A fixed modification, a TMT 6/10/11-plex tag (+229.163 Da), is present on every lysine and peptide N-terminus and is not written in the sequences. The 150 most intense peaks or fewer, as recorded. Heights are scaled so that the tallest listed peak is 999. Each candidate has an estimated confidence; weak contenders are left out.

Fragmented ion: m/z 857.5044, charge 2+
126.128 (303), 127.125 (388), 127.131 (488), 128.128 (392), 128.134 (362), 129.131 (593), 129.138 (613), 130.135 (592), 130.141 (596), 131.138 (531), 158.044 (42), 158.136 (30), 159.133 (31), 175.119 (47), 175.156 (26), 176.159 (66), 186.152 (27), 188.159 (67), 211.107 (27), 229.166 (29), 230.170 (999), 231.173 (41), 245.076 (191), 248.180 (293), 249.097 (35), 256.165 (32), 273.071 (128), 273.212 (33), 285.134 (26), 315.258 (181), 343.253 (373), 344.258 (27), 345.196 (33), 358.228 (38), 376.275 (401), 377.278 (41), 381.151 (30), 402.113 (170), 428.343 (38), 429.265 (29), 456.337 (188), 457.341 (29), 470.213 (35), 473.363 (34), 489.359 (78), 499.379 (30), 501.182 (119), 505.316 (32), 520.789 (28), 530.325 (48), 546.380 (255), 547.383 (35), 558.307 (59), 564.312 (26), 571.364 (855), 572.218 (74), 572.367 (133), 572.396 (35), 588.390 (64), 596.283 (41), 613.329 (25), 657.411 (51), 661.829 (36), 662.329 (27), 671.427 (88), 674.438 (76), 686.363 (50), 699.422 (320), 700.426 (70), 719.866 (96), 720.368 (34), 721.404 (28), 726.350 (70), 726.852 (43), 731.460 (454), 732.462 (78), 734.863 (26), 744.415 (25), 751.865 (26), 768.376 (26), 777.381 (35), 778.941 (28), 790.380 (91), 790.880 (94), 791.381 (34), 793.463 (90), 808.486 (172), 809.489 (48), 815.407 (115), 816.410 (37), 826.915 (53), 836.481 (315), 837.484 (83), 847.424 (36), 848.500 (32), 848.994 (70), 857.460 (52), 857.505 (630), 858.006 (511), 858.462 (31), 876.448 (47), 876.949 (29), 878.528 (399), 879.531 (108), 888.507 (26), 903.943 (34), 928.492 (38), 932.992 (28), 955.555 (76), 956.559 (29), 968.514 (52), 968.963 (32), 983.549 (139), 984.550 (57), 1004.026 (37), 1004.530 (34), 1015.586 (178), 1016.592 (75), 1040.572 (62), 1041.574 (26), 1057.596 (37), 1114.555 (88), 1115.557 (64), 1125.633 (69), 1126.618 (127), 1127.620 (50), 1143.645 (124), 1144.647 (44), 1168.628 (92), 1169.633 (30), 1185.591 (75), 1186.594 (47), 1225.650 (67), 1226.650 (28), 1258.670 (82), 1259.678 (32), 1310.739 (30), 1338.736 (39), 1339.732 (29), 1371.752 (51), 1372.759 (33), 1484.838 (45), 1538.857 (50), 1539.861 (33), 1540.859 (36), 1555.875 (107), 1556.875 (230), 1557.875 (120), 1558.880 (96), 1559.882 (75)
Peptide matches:
1) LLDQHFGQGLK [secure]
Chemical formula: C73[13C]8H130N18[15N]2O20
Calculated mass: 1712.9979 Da
Matched intensity: 75%
Bonds covered: 10 of 10
From protein: Protein lethal(2)essential for life (l(2)efl, P82147)
Protein's organism: Drosophila melanogaster
Neutral mass: 1712.994 Da
Peak identities: tag reporter = 126.128, tag reporter = 127.125, tag reporter = 127.131, tag reporter = 128.128, tag reporter = 128.134, tag reporter = 129.131, tag reporter = 129.138, tag reporter = 130.135, tag reporter = 130.141, tag reporter = 131.138, tag ion = 230.170, tag ion M+1 = 231.173, internal HF = 285.134, a1+ = 315.258, b1+ = 343.253, b1+ M+1 = 344.258, y1+ = 376.275, y1+ M+1 = 377.278, internal DQH = 381.151, a2+ = 428.343, b2+ = 456.337, b2+ M+1 = 457.341, internal QHFG = 470.213, y2+ = 489.359, b7++ = 520.789, y3+ = 546.380, y3+ M+1 = 547.383, b3+ = 571.364, b3+ M+1 = 572.367, b9++ = 613.329, y4-NH3+ = 657.411, a4+ = 671.427, y4+ = 674.438, b4+ = 699.422, b4+ M+1 = 700.426, y5+ = 731.460, y5+ M+1 = 732.462, a5+ = 808.486, a5+ M+1 = 809.489, b5+ = 836.481, b5+ M+1 = 837.484, precursor-H2O++ = 848.500, precursor-NH3++ = 848.994, precursor++ = 857.505, precursor++ M+1 = 858.006, y6+ = 878.528, y6+ M+1 = 879.531, a6+ = 955.555, a6+ M+1 = 956.559, b6+ = 983.549, b6+ M+1 = 984.550, y7+ = 1015.586, y7+ M+1 = 1016.592, b7+ = 1040.572, b7+ M+1 = 1041.574, y8-NH3+ = 1126.618, y8-NH3+ M+1 = 1127.620, y8+ = 1143.645, y8+ M+1 = 1144.647, b8+ = 1168.628, b8+ M+1 = 1169.633, b9+ = 1225.650, b9+ M+1 = 1226.650, y9+ = 1258.670, y9+ M+1 = 1259.678, a10+ = 1310.739, b10+ = 1338.736, b10+ M+1 = 1339.732, y10+ = 1371.752, y10+ M+1 = 1372.759

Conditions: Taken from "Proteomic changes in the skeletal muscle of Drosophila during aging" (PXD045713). Organism of origin: Drosophila melanogaster. The digestion used trypsin. Instrument: Orbitrap Fusion, HCD.